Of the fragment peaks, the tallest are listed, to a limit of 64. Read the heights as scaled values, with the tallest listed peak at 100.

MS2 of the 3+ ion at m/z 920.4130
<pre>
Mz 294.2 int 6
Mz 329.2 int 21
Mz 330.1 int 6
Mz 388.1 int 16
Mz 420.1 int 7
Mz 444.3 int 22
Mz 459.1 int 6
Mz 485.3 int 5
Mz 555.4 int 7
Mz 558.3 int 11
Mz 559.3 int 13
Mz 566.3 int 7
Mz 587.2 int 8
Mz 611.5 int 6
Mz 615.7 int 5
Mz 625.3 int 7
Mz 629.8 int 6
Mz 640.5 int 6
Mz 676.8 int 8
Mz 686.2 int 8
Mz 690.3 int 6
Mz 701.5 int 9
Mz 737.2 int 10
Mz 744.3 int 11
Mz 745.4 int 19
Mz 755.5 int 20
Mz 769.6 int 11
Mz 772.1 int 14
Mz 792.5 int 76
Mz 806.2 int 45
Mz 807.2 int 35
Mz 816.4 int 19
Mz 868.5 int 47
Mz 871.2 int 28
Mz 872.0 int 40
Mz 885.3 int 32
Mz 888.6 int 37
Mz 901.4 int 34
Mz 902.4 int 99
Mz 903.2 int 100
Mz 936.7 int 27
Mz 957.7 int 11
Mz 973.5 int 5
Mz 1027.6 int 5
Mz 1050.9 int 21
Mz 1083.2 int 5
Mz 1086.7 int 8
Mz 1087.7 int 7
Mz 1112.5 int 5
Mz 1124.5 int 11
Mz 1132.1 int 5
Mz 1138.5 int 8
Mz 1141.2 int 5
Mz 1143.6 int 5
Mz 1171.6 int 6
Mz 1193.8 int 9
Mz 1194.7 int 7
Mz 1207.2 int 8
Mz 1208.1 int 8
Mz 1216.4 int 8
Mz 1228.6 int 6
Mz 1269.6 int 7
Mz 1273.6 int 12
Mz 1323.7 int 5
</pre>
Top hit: EDKSEAIDGNGEIKGENIDADN(+0.98)DGPR
How sure: 0.95
Alternative assignments: nothing close
Molecular formula: C110H175N33O50
Explained intensity: 22%
Bonds covered: 9 of 25
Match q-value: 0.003
Source protein: Transcription regulatory protein SNF2 (SNF2, P22082)
Protein positions: 1392-1417
Organism: Saccharomyces cerevisiae
Neutral mass: 2758.217 Da
Order taken from the database: E1-A6, I7-D8, G9-I13, G15-N17, I18-D19, A20-D21, G24-R26
Ions assigned: {"y3": 329.2, "y4": 444.3, "y5": 559.3, "y7": 745.4, "y9": 973.5, "y12": 1273.6, "y13^2": 701.5, "y18^2": 936.7, "y20^2": 1050.9, "b8": 888.6, "b14^2": 744.3, "b23^2": 1216.4, "b7-H2O": 755.5, "b12-NH3": 1228.6, "b23-H2O^2": 1207.2}

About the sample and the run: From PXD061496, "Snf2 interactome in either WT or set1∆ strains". The sample analysed here came from Saccharomyces cerevisiae. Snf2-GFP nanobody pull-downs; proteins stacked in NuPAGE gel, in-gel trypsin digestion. Conditions of this sample: material: Snf2-GFP affinity purification; extract: GFP nanobody pull-down, in-gel trypsin digest. Digestion of the proteins employed trypsin. Acquired on Orbitrap Fusion. MS2 resolution: low (0.5 m/z tolerance).